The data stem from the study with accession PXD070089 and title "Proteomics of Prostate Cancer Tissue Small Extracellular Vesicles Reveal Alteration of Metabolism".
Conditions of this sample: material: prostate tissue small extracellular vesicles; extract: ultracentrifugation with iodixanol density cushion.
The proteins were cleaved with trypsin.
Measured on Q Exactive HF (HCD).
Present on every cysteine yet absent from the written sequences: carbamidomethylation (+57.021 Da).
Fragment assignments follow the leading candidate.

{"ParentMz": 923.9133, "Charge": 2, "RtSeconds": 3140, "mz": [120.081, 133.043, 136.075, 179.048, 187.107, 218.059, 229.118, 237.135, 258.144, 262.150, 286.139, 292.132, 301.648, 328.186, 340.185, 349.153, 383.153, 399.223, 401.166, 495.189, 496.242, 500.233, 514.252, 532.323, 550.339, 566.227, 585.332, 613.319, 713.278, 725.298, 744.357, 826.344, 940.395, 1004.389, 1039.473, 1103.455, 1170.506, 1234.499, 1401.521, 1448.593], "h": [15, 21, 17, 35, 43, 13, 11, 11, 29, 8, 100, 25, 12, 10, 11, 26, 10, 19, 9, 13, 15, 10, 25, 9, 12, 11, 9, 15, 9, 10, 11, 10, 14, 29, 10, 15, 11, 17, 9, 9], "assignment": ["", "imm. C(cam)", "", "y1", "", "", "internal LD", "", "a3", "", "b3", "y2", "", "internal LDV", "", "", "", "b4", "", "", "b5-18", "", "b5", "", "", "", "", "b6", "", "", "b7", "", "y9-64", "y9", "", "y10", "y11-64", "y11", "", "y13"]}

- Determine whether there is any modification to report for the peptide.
  Modified: yes (oxidation on M15).

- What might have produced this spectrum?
  DGLLDVMVGDNHAAM[Oxidation]LC
Match probability: 0.98
Close rivals: none

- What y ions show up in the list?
  y1, y2, y9, y10, y11 and y13.

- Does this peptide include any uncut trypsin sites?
  The peptide contains none.